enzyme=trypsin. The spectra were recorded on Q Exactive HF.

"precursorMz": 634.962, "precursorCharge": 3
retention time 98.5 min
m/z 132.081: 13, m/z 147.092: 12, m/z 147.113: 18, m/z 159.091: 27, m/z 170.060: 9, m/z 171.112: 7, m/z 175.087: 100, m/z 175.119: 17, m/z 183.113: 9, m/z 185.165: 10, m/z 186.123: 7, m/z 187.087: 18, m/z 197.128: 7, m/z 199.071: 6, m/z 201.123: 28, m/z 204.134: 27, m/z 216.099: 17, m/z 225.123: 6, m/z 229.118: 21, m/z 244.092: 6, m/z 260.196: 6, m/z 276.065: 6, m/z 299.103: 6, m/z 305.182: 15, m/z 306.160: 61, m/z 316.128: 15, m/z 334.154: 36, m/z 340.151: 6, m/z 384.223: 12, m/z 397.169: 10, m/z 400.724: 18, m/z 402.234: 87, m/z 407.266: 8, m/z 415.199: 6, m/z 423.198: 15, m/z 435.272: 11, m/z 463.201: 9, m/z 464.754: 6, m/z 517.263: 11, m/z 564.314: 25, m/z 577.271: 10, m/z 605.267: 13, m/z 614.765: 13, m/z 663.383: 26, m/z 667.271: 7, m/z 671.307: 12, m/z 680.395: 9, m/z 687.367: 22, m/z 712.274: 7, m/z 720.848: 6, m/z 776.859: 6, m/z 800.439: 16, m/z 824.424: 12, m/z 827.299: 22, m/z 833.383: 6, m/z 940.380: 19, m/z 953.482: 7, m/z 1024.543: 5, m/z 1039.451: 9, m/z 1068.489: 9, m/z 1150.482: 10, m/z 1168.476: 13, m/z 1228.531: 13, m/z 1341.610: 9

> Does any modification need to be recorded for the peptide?
Yes. The peptide carries the following: carbamidomethylation on C6.

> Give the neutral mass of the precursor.
1901.864 Da, from (m/z − 1.00728) × 3.

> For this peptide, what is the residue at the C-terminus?
Lysine (K)

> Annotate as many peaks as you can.
y1: 147.113
y2: 204.134
y3: 305.182
y4: 402.234
y5: 517.263
y7: 687.367
y8: 824.424
y9: 953.482
y10: 1068.489
y11: 1228.531
y11 2+: 614.765
y12: 1341.610
y12 2+: 671.307
y13 2+: 720.848
b2: 334.154
b3: 463.201
y2-H2O: 186.123
y4-H2O: 384.223
y14-NH3 2+: 776.859
a2: 306.160
int GI: 171.112
int EV-CO: 201.123
int EV: 229.118
int C[Carbamidomethyl]D: 276.065
int WE: 316.128
int WEV: 415.199
int HGID: 423.198
imm. W: 159.091

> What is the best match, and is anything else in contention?
FWEVIC[Carbamidomethyl]DEHGIDPTGK
Probability: 99%

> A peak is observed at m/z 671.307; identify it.
The ion observed at m/z 671.307 is y12 2+. It represents the last 12 residues (ICDEHGIDPTGK), charge 2+.

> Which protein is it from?
Tubulin beta chain (LOC100781043, I1MC39), residues 20 to 35; the same sequence is also encoded elsewhere (other genes: 4).